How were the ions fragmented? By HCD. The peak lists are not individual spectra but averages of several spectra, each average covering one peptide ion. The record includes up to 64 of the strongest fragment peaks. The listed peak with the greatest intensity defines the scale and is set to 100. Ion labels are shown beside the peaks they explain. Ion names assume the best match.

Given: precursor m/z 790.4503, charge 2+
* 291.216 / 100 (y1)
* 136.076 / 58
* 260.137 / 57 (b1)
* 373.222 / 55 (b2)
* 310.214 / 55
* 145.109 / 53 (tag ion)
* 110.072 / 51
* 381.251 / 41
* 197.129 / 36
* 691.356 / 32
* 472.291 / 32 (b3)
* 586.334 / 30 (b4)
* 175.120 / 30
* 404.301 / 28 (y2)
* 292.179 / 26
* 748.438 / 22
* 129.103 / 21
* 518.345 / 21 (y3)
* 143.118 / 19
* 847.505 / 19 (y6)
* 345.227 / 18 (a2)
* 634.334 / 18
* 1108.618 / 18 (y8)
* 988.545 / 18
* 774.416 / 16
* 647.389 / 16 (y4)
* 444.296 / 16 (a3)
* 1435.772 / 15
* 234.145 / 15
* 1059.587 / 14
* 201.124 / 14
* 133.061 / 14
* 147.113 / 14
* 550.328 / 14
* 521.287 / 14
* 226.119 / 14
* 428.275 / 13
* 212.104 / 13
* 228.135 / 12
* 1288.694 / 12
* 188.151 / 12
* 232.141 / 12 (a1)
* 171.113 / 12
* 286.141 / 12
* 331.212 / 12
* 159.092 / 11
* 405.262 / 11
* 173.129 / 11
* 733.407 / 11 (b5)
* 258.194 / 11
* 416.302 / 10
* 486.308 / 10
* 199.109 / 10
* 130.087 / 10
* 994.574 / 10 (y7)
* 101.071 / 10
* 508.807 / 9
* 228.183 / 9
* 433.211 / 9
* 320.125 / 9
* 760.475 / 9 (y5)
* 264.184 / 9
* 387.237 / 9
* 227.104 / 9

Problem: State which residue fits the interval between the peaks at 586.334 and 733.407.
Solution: Observed difference: 147.073. Matching residue: phenylalanine (F). Residue mass: 147.068.

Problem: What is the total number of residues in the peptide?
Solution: It has 11 residues.

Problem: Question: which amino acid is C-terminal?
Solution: Lysine (K).

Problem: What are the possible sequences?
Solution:
  [iTRAQ4plex]-DLVNFSLENIK[iTRAQ4plex] | 0.99

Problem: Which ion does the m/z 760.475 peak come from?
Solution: What appears at m/z 760.475 is y5, namely the last 5 residues (LENIK), charge 1+.

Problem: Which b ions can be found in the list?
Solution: b1, b2, b3, b4 and b5.